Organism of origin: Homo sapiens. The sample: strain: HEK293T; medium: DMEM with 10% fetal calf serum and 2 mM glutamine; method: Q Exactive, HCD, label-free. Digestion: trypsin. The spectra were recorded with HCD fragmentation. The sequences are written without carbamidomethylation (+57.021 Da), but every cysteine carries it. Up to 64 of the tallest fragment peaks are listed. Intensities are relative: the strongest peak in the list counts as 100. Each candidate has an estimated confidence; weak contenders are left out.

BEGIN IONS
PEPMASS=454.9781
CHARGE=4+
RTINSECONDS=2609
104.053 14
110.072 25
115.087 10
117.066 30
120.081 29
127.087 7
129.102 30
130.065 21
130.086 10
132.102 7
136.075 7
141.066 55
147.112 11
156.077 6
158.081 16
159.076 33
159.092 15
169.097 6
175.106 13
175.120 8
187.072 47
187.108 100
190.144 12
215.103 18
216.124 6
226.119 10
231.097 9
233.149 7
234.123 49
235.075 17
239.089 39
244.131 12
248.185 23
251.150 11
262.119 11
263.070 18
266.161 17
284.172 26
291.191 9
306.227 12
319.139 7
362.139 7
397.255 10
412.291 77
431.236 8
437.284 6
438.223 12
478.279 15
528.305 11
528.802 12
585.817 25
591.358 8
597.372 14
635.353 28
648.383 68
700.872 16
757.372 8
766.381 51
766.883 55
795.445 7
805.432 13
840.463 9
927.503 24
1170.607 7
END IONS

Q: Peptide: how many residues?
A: Number of residues: 16.

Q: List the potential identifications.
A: ADVDM(+15.99)VDKSGWSLLHK (confidence 99%)

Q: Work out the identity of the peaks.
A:
147.11  y1
284.17  y2
397.26  y3
597.37  y5
840.46  y7
927.50  y8
528.31  y9^2
585.82  y10^2
635.35  y11^2
766.38  y13^2
187.07  b2
129.10  y1-H2O
130.09  y1-NH3
266.16  y2-H2O
757.37  y13-H2O^2
159.08  a2
362.14  int(VDM(+15.99))
104.05  Imm-M
110.07  Imm-H
159.09  Imm-W
528.80  y9^2 M+1
766.88  y13^2 M+1

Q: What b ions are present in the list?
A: b2.

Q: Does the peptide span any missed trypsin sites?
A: 1: after K8.